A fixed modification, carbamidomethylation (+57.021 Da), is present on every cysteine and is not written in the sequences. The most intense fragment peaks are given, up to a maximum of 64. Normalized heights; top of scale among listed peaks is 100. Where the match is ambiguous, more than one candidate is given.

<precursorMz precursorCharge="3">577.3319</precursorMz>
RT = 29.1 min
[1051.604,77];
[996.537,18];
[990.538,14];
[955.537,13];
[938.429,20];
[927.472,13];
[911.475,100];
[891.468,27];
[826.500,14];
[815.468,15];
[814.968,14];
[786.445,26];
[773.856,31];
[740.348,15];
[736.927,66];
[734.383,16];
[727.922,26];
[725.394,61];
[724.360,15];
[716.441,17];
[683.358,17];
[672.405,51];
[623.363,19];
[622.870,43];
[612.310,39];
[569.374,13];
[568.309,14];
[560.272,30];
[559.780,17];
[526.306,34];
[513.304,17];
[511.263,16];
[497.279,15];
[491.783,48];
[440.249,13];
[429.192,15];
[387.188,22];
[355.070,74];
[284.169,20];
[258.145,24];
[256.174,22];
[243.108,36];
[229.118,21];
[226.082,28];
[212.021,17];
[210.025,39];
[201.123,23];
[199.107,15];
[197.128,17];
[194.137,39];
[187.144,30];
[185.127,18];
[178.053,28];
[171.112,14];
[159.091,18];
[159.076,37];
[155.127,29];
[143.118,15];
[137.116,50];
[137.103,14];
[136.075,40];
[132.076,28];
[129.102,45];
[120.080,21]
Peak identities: 155.127 y_1 | 256.174 y_2 | 569.374 y_5 | 716.441 y_6 | 1051.604 y_9 | 526.306 y_9^2 | 622.870 y_11^2 | 672.405 y_12^2 | 736.927 y_13^2 | 814.968 y_15^2 | 159.076 b_2 | 258.145 b_3 | 387.188 b_4 | 137.116 y_1-18 | 727.922 y_13-18^2 | 996.537 b_10-18 | 120.080 immonium F | 815.468 y_15^2 M+1
Leading candidate: TGVEVGK[+8.0142]PTHFTVLTK[+8.0142] (secure)
Chemical formula: C66[13C]12H128N16[15N]4O23 | Precursor mass error: -0.4 ppm | Explained intensity: 32% | Bonds covered: 10 of 15 | Protein: Filamin-C (FLNC, Q14315) | Protein positions: 880-895 | Species: Homo sapiens | Neutral mass: 1728.974 Da | Residues the ladder does not order: G6-K7, P8-H10, T12-L14

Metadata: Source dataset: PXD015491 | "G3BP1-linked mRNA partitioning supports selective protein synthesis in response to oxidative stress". Source species: Homo sapiens. Recorded for this sample: strain: PC-3; material: cells; extract: streptavidin pull-down of APEX-biotinylated proteins; silac mix: light empty-vector APEX control and heavy APEX-G3BP1. Protease: trypsin. Spectra from Orbitrap Fusion Lumos, fragmentation method HCD.